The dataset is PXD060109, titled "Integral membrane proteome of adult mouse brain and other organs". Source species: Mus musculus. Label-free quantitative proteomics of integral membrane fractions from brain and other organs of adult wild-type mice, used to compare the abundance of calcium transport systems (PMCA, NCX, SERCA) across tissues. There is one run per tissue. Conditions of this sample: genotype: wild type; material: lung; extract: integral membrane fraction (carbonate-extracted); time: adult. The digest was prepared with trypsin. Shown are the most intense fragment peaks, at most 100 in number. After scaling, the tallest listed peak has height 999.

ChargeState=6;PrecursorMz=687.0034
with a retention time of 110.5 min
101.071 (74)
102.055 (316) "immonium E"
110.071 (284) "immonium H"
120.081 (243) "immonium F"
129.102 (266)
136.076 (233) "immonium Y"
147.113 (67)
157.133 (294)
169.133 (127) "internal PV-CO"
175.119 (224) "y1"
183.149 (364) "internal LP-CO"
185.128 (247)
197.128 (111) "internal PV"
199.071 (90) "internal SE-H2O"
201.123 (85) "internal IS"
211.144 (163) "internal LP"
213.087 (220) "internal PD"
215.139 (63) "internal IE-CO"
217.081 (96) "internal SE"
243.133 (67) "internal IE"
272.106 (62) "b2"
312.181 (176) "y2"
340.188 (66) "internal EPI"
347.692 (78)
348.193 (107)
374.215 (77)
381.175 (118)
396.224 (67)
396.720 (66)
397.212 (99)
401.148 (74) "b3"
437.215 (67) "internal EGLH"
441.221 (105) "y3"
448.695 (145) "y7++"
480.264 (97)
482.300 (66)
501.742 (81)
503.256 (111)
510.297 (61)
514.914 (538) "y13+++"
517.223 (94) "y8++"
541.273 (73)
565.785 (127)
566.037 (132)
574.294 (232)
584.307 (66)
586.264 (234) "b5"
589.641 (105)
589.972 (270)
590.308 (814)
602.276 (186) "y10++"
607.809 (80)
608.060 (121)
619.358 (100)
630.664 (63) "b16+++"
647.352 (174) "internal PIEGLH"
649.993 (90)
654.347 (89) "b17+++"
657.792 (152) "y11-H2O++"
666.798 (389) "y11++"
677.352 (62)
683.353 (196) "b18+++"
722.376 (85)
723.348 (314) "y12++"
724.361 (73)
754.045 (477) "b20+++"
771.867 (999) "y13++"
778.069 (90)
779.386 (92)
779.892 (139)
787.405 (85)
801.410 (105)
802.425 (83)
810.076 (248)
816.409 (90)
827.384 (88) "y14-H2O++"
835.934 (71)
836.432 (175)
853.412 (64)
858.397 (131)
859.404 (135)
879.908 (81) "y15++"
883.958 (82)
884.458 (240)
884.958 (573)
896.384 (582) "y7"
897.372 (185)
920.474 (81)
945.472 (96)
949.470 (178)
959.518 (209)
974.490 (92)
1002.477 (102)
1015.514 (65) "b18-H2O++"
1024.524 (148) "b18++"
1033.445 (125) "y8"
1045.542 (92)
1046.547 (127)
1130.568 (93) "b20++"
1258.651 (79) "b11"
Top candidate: C(+39.99)KEGKPVYISLPHFLHASPDVSEPIEGLHPNEDEHR
Chance of being right: 0.75
Could also be: none found
Observed mass: 4115.977 Da